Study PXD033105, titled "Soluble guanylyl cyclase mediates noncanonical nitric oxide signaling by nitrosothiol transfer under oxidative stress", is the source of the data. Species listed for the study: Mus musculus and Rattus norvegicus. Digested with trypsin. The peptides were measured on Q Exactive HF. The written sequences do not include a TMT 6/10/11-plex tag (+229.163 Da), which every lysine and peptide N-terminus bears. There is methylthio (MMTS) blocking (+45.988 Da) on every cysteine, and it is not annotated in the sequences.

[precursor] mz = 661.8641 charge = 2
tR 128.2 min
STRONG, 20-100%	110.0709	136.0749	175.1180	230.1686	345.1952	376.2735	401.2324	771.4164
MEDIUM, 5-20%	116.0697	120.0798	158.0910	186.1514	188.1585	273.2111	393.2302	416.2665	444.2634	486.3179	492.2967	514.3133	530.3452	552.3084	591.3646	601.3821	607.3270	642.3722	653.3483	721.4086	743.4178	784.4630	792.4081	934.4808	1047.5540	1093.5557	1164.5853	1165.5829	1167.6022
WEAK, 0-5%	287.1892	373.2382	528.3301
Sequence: GNLQEYLTR
Estimated confidence: confident, 99%
Modifications: only the fixed ones; Elemental formula: C55[13C]4H96N15[15N]O18; Theoretical neutral mass: 1321.7193 Da; Precursor error: -4.3 ppm; Explained intensity: 50%; Cleavages seen: 8 of 8; Measured neutral mass: 1321.714 Da
Peak annotations: y1 = 175.1180, y4 = 552.3084, b1 = 287.1892, b2 = 401.2324, b3 = 514.3133, b4 = 642.3722, b5 = 771.4164, b6 = 934.4808, b7 = 1047.5540, y1-NH3 = 158.0910, a2 = 373.2382, a3 = 486.3179, a5 = 743.4178, precursor-NH3++ = 653.3483, imm. Y = 136.0749, tag ion = 230.1686